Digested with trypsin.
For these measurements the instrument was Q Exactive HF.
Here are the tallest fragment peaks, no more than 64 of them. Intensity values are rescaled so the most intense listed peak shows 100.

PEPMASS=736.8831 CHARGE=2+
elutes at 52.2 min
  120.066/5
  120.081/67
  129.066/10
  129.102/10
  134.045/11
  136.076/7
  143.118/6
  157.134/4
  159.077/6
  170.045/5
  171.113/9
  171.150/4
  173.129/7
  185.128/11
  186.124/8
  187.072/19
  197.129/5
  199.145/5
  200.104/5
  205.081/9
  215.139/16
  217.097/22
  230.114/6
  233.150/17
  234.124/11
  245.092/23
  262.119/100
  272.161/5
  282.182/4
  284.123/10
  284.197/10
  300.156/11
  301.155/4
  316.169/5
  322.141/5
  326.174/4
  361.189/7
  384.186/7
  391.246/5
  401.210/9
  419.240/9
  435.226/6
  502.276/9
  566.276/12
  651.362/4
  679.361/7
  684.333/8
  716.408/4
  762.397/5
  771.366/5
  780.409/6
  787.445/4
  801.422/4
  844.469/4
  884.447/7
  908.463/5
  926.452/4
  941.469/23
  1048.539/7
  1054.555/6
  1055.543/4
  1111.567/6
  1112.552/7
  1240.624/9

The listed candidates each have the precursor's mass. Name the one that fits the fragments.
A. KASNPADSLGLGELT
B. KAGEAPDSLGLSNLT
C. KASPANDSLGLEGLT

A, which is KASNPADSLGLGELT.

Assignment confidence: almost certain
Matched peaks: {"120.066": "y1", "215.139": "y2-18", "233.150": "y2", "384.186": "b4-17", "401.210": "b4", "684.333": "b7", "771.366": "b8", "884.447": "b9", "941.469": "b10", "1054.555": "b11", "1111.567": "b12", "1240.624": "b13"}